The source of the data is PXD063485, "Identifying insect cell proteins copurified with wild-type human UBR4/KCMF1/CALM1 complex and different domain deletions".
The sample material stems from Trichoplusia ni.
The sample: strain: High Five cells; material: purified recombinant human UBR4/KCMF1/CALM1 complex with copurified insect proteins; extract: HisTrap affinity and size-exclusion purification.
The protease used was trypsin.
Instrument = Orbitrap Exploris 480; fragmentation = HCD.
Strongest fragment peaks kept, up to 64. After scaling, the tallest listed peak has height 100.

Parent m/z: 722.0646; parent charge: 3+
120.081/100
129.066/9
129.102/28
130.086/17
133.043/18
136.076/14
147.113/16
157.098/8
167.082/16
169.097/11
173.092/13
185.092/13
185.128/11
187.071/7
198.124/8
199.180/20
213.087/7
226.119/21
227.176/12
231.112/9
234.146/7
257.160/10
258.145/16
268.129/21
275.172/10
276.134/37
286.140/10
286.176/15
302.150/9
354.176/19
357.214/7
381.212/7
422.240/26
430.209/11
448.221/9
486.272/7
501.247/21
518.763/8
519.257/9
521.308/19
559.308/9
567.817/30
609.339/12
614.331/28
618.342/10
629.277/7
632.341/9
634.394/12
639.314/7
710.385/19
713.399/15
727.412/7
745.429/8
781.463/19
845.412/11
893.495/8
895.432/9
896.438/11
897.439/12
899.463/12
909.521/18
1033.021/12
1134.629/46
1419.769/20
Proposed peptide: GAFATALLPSTPQQFLVFQK
Match probability: 99%
Modified residues: none
Chemical formula: C103H158N24O27
Monoisotopic mass: 2163.1728 Da
Precursor error: -0.4 ppm
Bonds covered: 15 of 19
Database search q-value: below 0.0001
Stretches of unproven order: G1-A2, A4-T5, P9-S10, P12-Q13
Annotation:
F immonium: 120.08
b(2): 129.07
y(1)-H2O: 129.10
y(1)-NH3: 130.09
y(1): 147.11
PS-CO internal: 157.10
PS-H2O internal: 167.08
AT internal: 173.09
PS internal: 185.09
AL internal: 185.13
PQ-CO internal: 198.12
LL-CO internal: 199.18
PQ internal: 226.12
LL internal: 227.18
y(2)-H2O: 257.16
y(2)-NH3: 258.15
PST-H2O internal: 268.13
y(2): 275.17
b(3): 276.13
PST internal: 286.14
TAL internal: 286.18
PQQ internal: 354.18
ATAL internal: 357.21
y(3): 422.24
b(5)-H2O: 430.21
b(5): 448.22
b(6)-H2O: 501.25
b(6): 519.26
y(4): 521.31
y(9)-NH3++: 559.31
y(9)++: 567.82
y(10)-H2O++: 609.34
b(7)-H2O: 614.33
y(10)++: 618.34
b(7): 632.34
y(5): 634.39
PSTPQQ internal: 639.31
y(12)++: 710.39
PQQFLV internal: 713.40
b(8)-H2O: 727.41
b(8): 745.43
y(6): 781.46
y(7): 909.52
y(9): 1134.63
y(12): 1419.77